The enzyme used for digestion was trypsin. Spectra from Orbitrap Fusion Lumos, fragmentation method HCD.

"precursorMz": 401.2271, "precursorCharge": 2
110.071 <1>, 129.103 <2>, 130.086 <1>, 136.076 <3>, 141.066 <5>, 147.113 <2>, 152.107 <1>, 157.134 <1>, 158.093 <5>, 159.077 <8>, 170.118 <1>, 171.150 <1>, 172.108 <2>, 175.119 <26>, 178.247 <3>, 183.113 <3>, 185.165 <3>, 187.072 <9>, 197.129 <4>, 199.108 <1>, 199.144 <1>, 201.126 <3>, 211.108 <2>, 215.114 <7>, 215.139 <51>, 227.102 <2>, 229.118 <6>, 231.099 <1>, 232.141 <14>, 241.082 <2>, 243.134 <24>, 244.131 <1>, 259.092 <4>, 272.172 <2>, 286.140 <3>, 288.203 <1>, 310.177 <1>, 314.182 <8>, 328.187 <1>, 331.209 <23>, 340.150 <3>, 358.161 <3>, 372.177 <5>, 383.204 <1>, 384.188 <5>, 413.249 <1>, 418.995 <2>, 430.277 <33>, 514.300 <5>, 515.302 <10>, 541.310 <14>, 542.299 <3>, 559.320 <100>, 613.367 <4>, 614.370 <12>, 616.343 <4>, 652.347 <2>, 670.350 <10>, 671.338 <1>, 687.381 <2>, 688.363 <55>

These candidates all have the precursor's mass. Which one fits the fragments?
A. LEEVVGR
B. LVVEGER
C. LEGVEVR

A, namely LEEVVGR. Matches (b and y ions) = 8 for A, 2 for B and 4 for C.

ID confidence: 99%
What each peak is:
* 158.093 = y1-NH3
* 171.150 = internal VV-CO
* 175.119 = y1
* 199.144 = internal VV
* 201.126 = internal EV-CO
* 211.108 = internal EV-H2O
* 215.114 = y2-NH3
* 215.139 = a2
* 229.118 = internal EV
* 231.099 = internal EE-CO
* 232.141 = y2
* 241.082 = internal EE-H2O
* 243.134 = b2
* 259.092 = internal EE
* 310.177 = internal EVV-H2O
* 314.182 = y3-NH3
* 328.187 = internal EVV
* 331.209 = y3
* 340.150 = internal EEV-H2O
* 358.161 = internal EEV
* 372.177 = b3
* 413.249 = y4-NH3
* 430.277 = y4
* 541.310 = y5-H2O
* 542.299 = y5-NH3
* 559.320 = y5
* 670.350 = y6-H2O
* 671.338 = y6-NH3
* 688.363 = y6